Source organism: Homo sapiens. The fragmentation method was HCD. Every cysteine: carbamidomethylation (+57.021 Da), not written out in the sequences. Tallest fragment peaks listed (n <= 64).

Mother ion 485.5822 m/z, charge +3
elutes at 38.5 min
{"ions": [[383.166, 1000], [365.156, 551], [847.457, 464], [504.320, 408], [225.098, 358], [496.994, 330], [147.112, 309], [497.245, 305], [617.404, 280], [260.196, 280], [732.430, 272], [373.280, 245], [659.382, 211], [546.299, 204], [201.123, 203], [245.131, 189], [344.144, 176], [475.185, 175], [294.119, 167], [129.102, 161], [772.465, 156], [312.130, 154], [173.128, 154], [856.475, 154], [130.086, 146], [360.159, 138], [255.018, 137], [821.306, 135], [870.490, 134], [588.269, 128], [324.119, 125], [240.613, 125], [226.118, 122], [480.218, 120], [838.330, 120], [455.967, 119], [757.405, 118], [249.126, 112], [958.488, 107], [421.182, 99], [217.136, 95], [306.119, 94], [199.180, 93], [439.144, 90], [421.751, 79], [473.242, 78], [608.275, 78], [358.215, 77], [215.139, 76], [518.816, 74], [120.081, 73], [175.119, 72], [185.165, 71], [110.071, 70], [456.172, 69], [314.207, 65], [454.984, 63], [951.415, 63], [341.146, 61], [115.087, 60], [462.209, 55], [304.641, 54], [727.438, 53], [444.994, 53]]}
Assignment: SHSAPQDDLMLIK
Confidence: confident
Alternatives: -
Modified residues: none
Chemical formula: C62H103N17O21S
Precursor error: +0.9 ppm
Share of listed intensity explained: 65%
Organism: Homo sapiens
Residues the ladder does not order: S1-H2
Peak annotations: y1 (147.11); y2 (260.20); y3 (373.28); y4 (504.32); y5 (617.40); y6 (732.43); y7 (847.46); b2 (225.10); b3 (312.13); b4 (383.17); b5 (480.22); b5²⁺ (240.61); b6 (608.28); b6²⁺ (304.64); b8 (838.33); b9 (951.42); y1-H2O (129.10); y1-NH3 (130.09); y8-NH3 (958.49); b3-H2O (294.12); b4-H2O (365.16); b5-H2O (462.21); b8-NH3 (821.31); int LM-CO (217.14); int PQ (226.12); int LM (245.13); int PQD (341.15); int DDL (344.14); int LML (358.22); int DLM (360.16); int PQDD (456.17); int DLML (473.24); int DDLM (475.19); imm. H (110.07)